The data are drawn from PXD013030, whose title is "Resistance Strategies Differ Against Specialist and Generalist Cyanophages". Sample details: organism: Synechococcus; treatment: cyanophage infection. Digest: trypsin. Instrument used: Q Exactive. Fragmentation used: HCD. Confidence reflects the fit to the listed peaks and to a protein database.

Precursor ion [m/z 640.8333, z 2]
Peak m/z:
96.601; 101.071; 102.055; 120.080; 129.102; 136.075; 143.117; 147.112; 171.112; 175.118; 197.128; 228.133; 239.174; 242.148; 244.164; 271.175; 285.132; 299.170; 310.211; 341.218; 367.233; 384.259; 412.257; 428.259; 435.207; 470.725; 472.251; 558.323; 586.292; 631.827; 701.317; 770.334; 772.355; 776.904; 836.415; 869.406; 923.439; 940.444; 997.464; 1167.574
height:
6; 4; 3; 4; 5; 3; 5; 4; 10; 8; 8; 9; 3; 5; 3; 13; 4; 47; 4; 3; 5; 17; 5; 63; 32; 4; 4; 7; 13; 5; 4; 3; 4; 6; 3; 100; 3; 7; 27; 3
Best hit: IGIGAPADNPAER
Chance of being right: 99%
Modified residues: none | Molecular formula: C54H89N17O19 | Theoretical neutral mass: 1279.6521 Da | Precursor error: -0.0 ppm | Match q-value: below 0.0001
Peaks accounted for: y8 at 869.406 | int. GIGA at 299.170 | y8(2+) at 435.207 | y10 at 997.464 | a5 at 384.259 | y5 at 586.292 | b2 at 171.112 | int. GIG at 228.133 | y1 at 175.118 | y9 at 940.444 | p-18(2+) at 631.827 | b5 at 412.257 | a2 at 143.117 | int. IGA at 242.148 | y4 at 472.251 | y6 at 701.317 | y7 at 772.355 | y9(2+) at 470.725 | y12 at 1167.574 | immonium E at 102.055 | b4 at 341.218